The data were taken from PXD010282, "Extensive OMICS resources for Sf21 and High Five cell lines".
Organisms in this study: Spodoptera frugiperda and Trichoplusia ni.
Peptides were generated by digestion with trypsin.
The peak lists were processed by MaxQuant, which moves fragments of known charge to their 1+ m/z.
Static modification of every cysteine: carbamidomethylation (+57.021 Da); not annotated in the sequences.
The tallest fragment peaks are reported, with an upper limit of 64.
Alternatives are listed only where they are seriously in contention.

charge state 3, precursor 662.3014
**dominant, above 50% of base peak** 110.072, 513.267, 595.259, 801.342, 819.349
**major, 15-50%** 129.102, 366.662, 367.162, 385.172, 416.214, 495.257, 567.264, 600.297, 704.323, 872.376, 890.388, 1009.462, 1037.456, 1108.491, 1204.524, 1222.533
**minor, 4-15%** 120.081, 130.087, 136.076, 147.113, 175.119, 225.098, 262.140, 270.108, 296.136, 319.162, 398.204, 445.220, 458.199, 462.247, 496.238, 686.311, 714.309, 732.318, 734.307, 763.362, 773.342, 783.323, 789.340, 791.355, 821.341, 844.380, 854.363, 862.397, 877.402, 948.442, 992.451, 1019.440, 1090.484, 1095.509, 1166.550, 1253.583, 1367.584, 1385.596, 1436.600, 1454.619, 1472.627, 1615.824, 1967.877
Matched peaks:
y1+ 147.113
y2+ 262.140
y3+ 319.162
y4+ 416.214
y5+ 513.267
y6+ 600.297
y7+ 763.362
y8+ 877.402
y9+ 948.442
y10+ 1095.509
y11+ 1166.550
y12+ 1253.583
b4+ 458.199
b5+ 595.259
b6+ 732.318
b6++ 366.662
b7+ 819.349
b8+ 890.388
b9+ 1037.456
b10+ 1108.491
b11+ 1222.533
b12+ 1385.596
b13+ 1472.627
y1-H2O+ 129.102
y1-NH3+ 130.087
y4-H2O+ 398.204
y5-H2O+ 495.257
y5-NH3+ 496.238
b6-H2O+ 714.309
b7-H2O+ 801.342
b8-H2O+ 872.376
b9-H2O+ 1019.440
b10-H2O+ 1090.484
b11-H2O+ 1204.524
b12-H2O+ 1367.584
b13-H2O+ 1454.619
a5+ 567.264
a6+ 704.323
a7+ 791.355
a8+ 862.397
a9+ 1009.462
int(HS) 225.098
int(PGD) 270.108
int(HSA) 296.136
int(PPGD) 367.162
H immonium 110.072
F immonium 120.081
Y immonium 136.076
Proposed sequence: REDGHHSAFANYSPPGDK
Estimated probability: 0.99
PTMs: none; Calculated monoisotopic mass: 1983.8824 Da; Mass error: +0.0 ppm; Bond coverage: 14 of 17; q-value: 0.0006; Stretches of unproven order: R1-G4